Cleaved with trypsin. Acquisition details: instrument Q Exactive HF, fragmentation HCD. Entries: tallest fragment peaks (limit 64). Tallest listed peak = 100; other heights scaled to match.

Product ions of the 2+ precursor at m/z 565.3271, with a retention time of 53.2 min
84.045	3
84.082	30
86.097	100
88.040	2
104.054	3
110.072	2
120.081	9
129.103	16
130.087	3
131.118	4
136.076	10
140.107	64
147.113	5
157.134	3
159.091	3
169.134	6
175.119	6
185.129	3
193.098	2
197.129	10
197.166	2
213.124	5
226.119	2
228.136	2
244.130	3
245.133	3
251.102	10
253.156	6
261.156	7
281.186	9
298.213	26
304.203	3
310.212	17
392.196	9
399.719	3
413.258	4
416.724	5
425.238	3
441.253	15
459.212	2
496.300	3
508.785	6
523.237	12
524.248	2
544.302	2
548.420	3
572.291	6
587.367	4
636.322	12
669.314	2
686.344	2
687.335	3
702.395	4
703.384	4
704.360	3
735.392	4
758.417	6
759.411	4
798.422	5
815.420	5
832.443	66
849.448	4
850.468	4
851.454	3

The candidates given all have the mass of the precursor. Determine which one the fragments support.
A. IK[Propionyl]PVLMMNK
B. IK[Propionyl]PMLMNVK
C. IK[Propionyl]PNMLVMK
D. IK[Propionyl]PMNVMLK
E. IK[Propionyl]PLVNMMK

A
Matched b and y ions: 10 for A, 6 for B, 6 for C, 6 for D and 7 for E.

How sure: probable, 90%
Peak assignments: 84.082 immonium K-NH3 | 86.097 immonium L/I | 104.054 immonium M | 129.103 y1-H2O | 130.087 y1-NH3 | 147.113 y1 | 169.134 internal PV-CO | 197.129 internal PV | 244.130 y2-NH3 | 245.133 internal LM | 261.156 y2 | 281.186 b2-NH3 | 298.213 b2 | 310.212 internal PVL | 392.196 y3 | 416.724 y7^2+ | 441.253 internal PVLM | 508.785 y8^2+ | 523.237 y4 | 572.291 internal PVLMM | 636.322 y5 | 735.392 y6 | 815.420 y7-NH3 | 832.443 y7